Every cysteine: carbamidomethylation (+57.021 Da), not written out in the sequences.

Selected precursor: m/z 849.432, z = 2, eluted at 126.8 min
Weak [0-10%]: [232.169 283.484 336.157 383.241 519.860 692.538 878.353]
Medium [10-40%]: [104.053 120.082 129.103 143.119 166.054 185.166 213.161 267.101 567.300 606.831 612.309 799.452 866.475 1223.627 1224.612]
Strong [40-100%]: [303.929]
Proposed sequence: LVFDPMELSVLFCK
Est. probability: 0.90
Modifications: only the fixed ones | Molecular formula: C79H124N16O21S2 | Backbone bonds with an ion: 4 of 13 | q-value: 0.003 | From protein: Dedicator of cytokinesis protein 5 (Dock5, B2RY04) | Position in protein: 829-842
Assignments: 104.053 [M immonium], 120.082 [F immonium], 129.103 [y_1-H2O], 185.166 [a_2], 213.161 [b_2], 567.300 [y_4], 612.309 [y_10^2], 866.475 [y_7], 1223.627 [y_10]

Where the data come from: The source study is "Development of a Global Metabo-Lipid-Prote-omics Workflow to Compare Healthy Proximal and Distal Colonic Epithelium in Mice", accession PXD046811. Taxon: Mus musculus. The sample: genotype: wild type; health: healthy. Digestion protease: trypsin. The instrument in this experiment was Q Exactive HF-X; ions were fragmented by HCD.